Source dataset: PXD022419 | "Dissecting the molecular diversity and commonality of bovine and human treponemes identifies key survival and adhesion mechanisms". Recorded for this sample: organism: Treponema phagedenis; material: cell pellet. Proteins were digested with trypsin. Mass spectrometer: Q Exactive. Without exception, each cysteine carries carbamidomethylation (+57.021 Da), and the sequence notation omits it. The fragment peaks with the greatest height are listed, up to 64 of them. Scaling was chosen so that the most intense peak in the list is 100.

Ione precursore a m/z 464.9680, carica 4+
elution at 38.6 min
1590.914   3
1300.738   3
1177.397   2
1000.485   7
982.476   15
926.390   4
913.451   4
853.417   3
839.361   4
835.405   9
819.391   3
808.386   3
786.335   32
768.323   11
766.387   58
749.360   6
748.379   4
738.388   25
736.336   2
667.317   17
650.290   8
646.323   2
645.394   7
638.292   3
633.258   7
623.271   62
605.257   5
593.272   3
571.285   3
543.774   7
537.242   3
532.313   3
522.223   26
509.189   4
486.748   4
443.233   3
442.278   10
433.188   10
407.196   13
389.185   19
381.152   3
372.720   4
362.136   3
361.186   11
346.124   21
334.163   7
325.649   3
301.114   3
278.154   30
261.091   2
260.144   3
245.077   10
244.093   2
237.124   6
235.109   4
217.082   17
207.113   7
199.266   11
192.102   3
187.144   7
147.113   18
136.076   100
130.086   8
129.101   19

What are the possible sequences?
KTHNEGVFSAYTDEMK (prob. 0.99)

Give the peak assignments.
129.101	y(1)-H2O
130.086	y(1)-NH3
136.076	Y immonium
147.113	y(1)
207.113	int. FS-CO
217.082	int. TD
235.109	int. FS
244.093	int. NE
245.077	int. DE
260.144	y(2)-H2O
261.091	int. EM
278.154	y(2)
301.114	int. NEG
325.649	b(6)-NH3^2+
334.163	b(6)^2+
346.124	int. TDE
381.152	int. HNE
389.185	y(3)-H2O
407.196	y(3)
509.189	int. YTDE
522.223	y(4)
593.272	b(5)-NH3
605.257	y(5)-H2O
623.271	y(5)
650.290	b(6)-NH3
667.317	b(6)
738.388	a(7)
748.379	b(7)-H2O
749.360	b(7)-NH3
766.387	b(7)
768.323	y(6)-H2O
786.335	y(6)
839.361	y(7)-H2O
913.451	b(8)
926.390	y(8)-H2O
982.476	b(9)-H2O
1000.485	b(9)